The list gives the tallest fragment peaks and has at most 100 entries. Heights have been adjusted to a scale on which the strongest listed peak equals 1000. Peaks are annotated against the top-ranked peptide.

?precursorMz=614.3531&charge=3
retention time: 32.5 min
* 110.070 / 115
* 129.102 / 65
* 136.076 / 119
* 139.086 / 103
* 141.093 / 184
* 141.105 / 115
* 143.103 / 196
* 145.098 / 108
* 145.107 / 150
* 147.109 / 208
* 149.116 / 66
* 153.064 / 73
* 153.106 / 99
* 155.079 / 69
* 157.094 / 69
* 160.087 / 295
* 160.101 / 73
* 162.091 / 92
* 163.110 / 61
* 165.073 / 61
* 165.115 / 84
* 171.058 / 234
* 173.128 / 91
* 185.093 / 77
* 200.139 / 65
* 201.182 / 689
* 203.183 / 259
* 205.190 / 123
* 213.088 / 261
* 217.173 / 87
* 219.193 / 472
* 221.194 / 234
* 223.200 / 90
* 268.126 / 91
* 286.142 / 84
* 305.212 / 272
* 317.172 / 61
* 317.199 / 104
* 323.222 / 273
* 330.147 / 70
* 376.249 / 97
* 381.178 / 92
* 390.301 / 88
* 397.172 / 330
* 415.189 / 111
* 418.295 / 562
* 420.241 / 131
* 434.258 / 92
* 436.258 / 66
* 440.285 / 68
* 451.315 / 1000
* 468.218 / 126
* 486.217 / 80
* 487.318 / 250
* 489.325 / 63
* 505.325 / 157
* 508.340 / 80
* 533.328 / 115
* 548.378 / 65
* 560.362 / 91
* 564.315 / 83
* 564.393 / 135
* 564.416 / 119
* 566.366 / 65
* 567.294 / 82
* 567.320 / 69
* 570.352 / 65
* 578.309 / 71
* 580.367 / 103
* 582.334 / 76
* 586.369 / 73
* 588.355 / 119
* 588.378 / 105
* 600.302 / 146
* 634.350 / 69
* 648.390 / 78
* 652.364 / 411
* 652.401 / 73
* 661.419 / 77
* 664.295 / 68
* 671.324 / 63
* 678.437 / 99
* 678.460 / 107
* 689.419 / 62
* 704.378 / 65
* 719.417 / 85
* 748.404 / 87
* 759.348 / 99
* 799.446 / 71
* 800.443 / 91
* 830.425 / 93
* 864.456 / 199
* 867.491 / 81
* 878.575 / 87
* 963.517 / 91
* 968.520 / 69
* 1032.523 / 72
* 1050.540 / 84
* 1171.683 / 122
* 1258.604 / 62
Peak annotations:
- 305.212: cleaved tag
- 390.301: a1
- 418.295: b1
- 451.315: y1
- 487.318: b2-18
- 489.325: y6^2
- 505.325: b2
- 564.393: y2
- 634.350: b3-18
- 652.364: b3
- 661.419: y3-17
- 678.437: y3
- 800.443: b5-64
- 864.456: b5
- 878.575: y5
- 963.517: b6
- 1032.523: b7-18
- 1050.540: b7
- 1171.683: y8-18
Leading candidate: (+304.21)-ISM(+15.99)PDVSLNLK(+304.21), probability 99%
Modified residues: an iTRAQ 8-plex tag on the N-terminus, oxidation on M3 and an iTRAQ 8-plex tag on K11 | Chemical formula: C67[13C]14H141N19[15N]2O24S | Theoretical neutral mass: 1840.0589 Da | Intensity explained: 29% | Backbone bonds with an ion: 9 of 10 | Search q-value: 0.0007 | Protein: AHNAK nucleoprotein (Ahnak, E9Q616) | Organism: Mus musculus | Precursor neutral mass: 1840.037 Da | Stretches of unproven order: P4-D5

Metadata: The sample comes from Mus musculus. The digest was prepared with trypsin. MS used: TripleTOF 5600.